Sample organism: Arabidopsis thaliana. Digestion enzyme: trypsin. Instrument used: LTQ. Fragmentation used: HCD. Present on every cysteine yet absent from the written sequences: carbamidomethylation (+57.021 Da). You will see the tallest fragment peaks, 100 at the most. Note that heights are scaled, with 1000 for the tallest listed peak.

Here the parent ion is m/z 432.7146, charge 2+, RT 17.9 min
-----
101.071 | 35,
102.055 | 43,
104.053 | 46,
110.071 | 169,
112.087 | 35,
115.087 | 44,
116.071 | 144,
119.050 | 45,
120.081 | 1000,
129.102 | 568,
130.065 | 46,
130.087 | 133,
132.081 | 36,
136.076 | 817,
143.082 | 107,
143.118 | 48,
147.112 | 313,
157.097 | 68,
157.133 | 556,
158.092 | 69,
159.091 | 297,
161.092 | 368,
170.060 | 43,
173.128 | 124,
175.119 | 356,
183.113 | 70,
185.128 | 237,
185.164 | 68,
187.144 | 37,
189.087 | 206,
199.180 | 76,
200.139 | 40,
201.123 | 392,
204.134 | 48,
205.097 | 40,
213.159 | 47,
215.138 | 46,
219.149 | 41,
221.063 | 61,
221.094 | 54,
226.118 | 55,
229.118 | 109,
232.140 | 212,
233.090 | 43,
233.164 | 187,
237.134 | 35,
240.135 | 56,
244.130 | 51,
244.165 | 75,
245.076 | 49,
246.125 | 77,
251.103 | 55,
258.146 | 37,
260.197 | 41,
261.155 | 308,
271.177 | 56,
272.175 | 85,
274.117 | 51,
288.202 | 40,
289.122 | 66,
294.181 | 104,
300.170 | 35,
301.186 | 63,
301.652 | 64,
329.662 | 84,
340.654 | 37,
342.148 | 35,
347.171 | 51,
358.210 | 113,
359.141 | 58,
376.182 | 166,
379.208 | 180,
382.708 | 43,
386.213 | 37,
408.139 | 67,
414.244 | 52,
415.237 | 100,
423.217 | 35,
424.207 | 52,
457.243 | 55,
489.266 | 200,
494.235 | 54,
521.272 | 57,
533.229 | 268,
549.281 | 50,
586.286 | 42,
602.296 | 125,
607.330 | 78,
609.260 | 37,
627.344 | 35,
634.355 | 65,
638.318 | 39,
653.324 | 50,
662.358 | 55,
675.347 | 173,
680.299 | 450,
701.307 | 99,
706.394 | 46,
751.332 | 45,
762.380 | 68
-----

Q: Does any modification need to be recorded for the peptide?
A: No.

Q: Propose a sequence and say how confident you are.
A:
- ALFGEDGR - fairly confident

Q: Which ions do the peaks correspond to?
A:
| m/z | ion |
|---|---|
| 175.119 | y1 +R |
| 232.140 | y2 +G |
| 533.229 | y5 +GED |
| 680.299 | y6 +F |
| 340.654 | y6++ |
| 185.128 | b2 +AL |
| 158.092 | y1-NH3 |
| 157.133 | a2 |
| 102.055 | imm(E) |
| 112.087 | imm(R-NH3) |
| 120.081 | imm(F) |